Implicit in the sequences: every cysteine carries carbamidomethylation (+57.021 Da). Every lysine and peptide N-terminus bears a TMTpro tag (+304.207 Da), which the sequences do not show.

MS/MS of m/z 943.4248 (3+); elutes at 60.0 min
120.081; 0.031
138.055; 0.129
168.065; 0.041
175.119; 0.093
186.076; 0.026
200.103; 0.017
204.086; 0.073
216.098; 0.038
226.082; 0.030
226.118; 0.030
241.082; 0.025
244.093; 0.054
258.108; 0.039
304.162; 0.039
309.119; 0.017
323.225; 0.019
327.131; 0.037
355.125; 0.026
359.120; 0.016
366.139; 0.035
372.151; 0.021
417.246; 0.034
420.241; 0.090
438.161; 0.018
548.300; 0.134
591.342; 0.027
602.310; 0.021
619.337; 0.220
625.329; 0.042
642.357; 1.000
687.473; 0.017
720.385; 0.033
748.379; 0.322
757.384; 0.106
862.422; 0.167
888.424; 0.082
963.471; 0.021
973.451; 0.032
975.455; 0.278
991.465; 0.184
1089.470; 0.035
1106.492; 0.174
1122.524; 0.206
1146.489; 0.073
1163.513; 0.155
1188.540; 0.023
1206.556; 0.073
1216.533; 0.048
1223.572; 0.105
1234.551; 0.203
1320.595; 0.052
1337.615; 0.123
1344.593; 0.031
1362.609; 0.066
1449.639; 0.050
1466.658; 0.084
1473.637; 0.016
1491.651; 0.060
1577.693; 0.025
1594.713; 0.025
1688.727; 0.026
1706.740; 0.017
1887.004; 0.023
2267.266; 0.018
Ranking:
1. DQAENEDGAQENTFSMDPQLER [99%]
Modified residues: only the fixed ones
Formula: C109[13C]7H179N31[15N]2O47S
Calculated monoisotopic mass: 2827.2527 Da
Intensity explained: 90%
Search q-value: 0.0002
Species: Rattus norvegicus
Order not fixed by the main ion series: P18-Q19
Ions assigned:
- 120.081: F immonium
- 175.119: y1
- 200.103: int(QA)
- 216.098: int(NT)
- 226.082: int(EN-H2O)
- 226.118: int(PQ)
- 244.093: int(EN)
- 258.108: int(QE)
- 304.162: y2
- 359.120: int(NED)
- 372.151: int(QEN)
- 417.246: y3
- 420.241: b1
- 548.300: b2
- 591.342: a3
- 602.310: b3-NH3
- 619.337: b3
- 625.329: y5-NH3
- 642.357: y5
- 720.385: a4
- 748.379: b4
- 757.384: y6
- 862.422: b5
- 888.424: y7
- 963.471: a6
- 973.451: b6-H2O
- 975.455: y8
- 991.465: b6
- 1089.470: b7-NH3
- 1106.492: b7
- 1122.524: y9
- 1146.489: b8-NH3
- 1163.513: b8
- 1206.556: y10-NH3
- 1216.533: b9-H2O
- 1223.572: y10
- 1234.551: b9
- 1320.595: y11-NH3
- 1337.615: y11
- 1344.593: b10-H2O
- 1362.609: b10
- 1449.639: y12-NH3
- 1466.658: y12
- 1473.637: b11-H2O
- 1491.651: b11
- 1577.693: y13-NH3
- 1594.713: y13
- 1688.727: b13-H2O
- 1706.740: b13

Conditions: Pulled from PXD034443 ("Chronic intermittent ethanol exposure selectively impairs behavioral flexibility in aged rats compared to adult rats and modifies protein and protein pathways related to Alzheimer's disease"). The sample derives from Rattus norvegicus. Proteins were cut into peptides with trypsin. Source instrument: Q Exactive HF.